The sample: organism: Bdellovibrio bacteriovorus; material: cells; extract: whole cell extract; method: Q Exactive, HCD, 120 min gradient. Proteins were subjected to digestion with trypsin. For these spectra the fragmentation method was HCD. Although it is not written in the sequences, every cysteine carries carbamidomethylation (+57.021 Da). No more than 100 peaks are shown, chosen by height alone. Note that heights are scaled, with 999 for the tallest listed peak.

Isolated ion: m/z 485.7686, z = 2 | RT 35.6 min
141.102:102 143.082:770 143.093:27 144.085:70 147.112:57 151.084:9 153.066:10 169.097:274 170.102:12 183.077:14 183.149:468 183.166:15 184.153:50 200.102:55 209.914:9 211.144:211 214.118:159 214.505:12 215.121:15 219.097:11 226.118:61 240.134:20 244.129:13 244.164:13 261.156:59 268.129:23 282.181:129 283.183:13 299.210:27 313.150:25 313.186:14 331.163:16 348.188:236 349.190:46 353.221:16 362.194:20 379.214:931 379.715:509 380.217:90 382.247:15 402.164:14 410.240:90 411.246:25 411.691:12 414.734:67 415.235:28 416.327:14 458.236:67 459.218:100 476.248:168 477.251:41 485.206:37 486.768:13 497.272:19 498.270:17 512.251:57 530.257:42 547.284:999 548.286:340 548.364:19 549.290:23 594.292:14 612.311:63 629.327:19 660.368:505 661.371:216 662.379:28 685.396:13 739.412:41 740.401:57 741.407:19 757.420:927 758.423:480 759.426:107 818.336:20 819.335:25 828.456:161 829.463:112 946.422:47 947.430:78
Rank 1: AAAPIAQSNK [0.99]
Molecular formula: C41H71N13O14
Calculated monoisotopic mass: 969.5243 Da
Share of listed intensity explained: 92%
Backbone bonds with an ion: 8 of 9
Protein match: Ethanolamine utilization protein EutJ (B9G79_02545, A0A1Z3N4X3)
Location: 107-116
Taxon: Bdellovibrio bacteriovorus
Stretches of unproven order: none
Interpreted peaks:
ion	m/z
internal-AP-CO	141.102
b2	143.082
b2 13C	144.085
y1	147.112
internal-AP	169.097
internal-AP 13C	170.102
internal-PI-CO	183.149
internal-PI-CO 13C	184.153
internal-AQ	200.102
internal-PI	211.144
b3	214.118
b3 13C	215.121
internal-AAP	240.134
y2-NH3	244.129
y2	261.156
internal-API	282.181
internal-API 13C	283.183
internal-IAQ	313.186
y3-NH3	331.163
y3	348.188
y3 13C	349.190
internal-AAPI	353.221
y7^2+	379.214
y7^2+ 13C	379.715
y7^2+ 13C2	380.217
internal-PIAQ	410.240
internal-PIAQ 13C	411.246
y8^2+	414.734
y8^2+ 13C	415.235
y4-H2O	458.236
y4-NH3	459.218
y4	476.248
y4 13C	477.251
internal-PIAQS	497.272
y5-NH3	530.257
y5	547.284
y5 13C	548.286
y5 13C2	549.290
y6	660.368
y6 13C	661.371
y6 13C2	662.379
y7-H2O	739.412
y7-NH3	740.401
y7-NH3 13C	741.407
y7	757.420
y7 13C	758.423
y7 13C2	759.426
y8	828.456
y8 13C	829.463